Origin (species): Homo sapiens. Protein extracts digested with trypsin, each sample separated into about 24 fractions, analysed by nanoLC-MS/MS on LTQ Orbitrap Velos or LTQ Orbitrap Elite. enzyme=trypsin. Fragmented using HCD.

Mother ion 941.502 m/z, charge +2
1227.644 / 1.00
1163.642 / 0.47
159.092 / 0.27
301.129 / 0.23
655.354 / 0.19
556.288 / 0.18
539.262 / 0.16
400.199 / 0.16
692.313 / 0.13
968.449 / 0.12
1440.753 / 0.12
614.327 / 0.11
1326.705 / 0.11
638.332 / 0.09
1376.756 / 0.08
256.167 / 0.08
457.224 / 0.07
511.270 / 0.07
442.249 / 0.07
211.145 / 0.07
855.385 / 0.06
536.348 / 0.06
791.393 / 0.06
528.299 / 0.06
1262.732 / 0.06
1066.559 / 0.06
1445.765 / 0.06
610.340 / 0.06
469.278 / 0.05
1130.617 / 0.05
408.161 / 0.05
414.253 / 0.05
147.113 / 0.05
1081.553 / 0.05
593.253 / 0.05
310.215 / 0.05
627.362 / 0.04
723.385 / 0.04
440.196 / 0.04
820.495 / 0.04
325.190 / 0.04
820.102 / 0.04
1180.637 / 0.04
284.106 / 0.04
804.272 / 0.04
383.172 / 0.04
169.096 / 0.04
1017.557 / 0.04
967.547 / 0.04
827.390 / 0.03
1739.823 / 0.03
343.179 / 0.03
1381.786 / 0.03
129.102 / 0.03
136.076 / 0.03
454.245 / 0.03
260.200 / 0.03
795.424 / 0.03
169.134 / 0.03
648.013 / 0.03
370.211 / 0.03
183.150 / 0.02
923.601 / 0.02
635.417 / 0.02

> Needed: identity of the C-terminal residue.
K, lysine.

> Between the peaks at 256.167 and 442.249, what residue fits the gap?
Gap: 186.082 | Match: tryptophan (W) | Residue mass: 186.079

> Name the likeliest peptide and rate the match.
VGVWNVPYM[Oxidation]ANVYLIK [0.99]

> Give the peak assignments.
129.102 -> a2; 136.076 -> immonium Y; 147.113 -> y1; 159.092 -> immonium W; 256.167 -> b3; 260.200 -> y2; 301.129 -> WN internal; 343.179 -> GVW internal; 400.199 -> VWN internal; 408.161 -> PYM[Oxidation] internal; 414.253 -> a4; 442.249 -> b4; 536.348 -> y4; 539.262 -> b5-17; 556.288 -> b5; 614.327 -> y10^2; 627.362 -> a6; 635.417 -> y5; 638.332 -> b6-17; 655.354 -> b6; 692.313 -> PYM[Oxidation]ANV internal; 820.495 -> y7; 967.547 -> y8; 1163.642 -> y10-64; 1227.644 -> y10; 1326.705 -> y11; 1376.756 -> y12-64; 1440.753 -> y12

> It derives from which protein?
Procollagen-lysine,2-oxoglutarate 5-dioxygenase 2 (PLOD2, O00469), residues 453 to 468.

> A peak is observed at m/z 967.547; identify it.
The peak at m/z 967.547 comes from y8, that is, the last 8 residues (MANVYLIK), charge 1+.

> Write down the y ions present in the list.
y1, y2, y4, y5, y7, y8, y10, y11 and y12.

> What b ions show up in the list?
b3, b4, b5 and b6.